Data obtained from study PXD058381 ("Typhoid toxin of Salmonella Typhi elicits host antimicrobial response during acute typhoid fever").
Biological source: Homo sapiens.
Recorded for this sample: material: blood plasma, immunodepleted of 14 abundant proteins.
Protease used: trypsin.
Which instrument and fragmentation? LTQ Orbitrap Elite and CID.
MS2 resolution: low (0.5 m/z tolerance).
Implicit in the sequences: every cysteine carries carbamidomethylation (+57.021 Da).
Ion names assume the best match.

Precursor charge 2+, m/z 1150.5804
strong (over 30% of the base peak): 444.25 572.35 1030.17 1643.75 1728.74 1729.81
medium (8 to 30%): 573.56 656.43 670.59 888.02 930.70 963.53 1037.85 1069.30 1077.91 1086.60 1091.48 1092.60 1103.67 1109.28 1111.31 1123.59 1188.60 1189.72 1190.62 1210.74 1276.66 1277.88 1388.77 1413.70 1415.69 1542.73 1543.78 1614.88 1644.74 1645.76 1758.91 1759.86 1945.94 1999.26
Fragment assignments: 444.25: y4+; 963.53: y8+; 1190.62: y10+ +NI; 1543.78: y13+ +EHS; 1759.86: y15+ +DT; 1945.94: y17+ +SV; 1030.17: y18++ +I; 1086.60: y19++ +L; 656.43: b6+
Proposed peptide: KLISVDTEHSNIYLQN(+0.98)GPDR
Estimated confidence: 0.80
Could also be: n/a
Measured neutral mass: 2299.146 Da